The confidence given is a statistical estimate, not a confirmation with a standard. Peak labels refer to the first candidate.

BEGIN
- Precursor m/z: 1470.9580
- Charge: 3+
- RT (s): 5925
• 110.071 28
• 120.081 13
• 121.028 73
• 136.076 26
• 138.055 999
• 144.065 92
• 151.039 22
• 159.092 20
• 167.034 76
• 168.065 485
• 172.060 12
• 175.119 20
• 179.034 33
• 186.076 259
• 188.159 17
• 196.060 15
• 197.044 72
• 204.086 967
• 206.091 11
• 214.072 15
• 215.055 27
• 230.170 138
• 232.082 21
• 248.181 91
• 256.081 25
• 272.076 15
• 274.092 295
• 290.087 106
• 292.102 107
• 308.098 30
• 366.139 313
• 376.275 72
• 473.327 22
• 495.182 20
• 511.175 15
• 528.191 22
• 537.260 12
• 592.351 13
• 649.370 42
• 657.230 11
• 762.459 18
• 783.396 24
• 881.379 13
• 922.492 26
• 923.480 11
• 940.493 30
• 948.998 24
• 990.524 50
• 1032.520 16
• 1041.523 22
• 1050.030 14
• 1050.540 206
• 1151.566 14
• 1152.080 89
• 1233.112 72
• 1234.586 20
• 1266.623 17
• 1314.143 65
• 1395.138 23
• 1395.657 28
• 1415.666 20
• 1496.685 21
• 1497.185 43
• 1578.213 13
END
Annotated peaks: 376.275 -> y1 +K[TMT6plex] | 592.351 -> y3 +SE | 649.370 -> y4 +G | 762.459 -> y5 +I | 922.492 -> y6 +C[Carbamidomethyl] | 1266.623 -> y9 +C[Carbamidomethyl]AL | 138.055 -> oxonium HexNAc fragment | 144.065 -> oxonium HexNAc fragment | 168.065 -> oxonium HexNAc-2H2O | 186.076 -> oxonium HexNAc-H2O | 204.086 -> oxonium HexNAc | 274.092 -> oxonium NeuAc-H2O | 290.087 -> oxonium NeuGc-H2O | 292.102 -> oxonium NeuAc | 308.098 -> oxonium NeuGc | 366.139 -> oxonium HexHexNAc | 528.191 -> oxonium Hex2HexNAc | 657.230 -> oxonium HexHexNAcNeuAc | 948.998 -> Y0 2+ | 1050.540 -> Y1 2+ | 1152.080 -> Y2 2+ | 1233.112 -> Y3 2+ | 1314.143 -> Y4 2+ | 1395.138 -> Y5 2+ | 230.170 -> tag ion
Best candidate: [TMT6plex]-N[Glycan:HexNAc4Hex5NeuAc2NeuGc1]SSLC[Carbamidomethyl]ALC[Carbamidomethyl]IGSEK[TMT6plex] via the M+2 peak - very likely
PTMs: a TMT 6/10/11-plex tag on the N-terminus, an N-glycan of composition HexNAc4Hex5NeuAc2NeuGc1 on N1, carbamidomethylation on C5, carbamidomethylation on C8 and a TMT 6/10/11-plex tag on K13 | Theoretical neutral mass: 4407.8478 Da | Explained intensity: 81% | Cleavages seen: 6 of 12 | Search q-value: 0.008 | Protein match: Serotransferrin (TF, Q29443) | Species: Bos taurus | Observed mass: 4409.852 Da (M+2 peak) | Stretches of unproven order: N1-L4, C5-L7, S11-E12

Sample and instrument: The analysed material came from Bos taurus. Digestion was done with trypsin. Instrument: Q Exactive.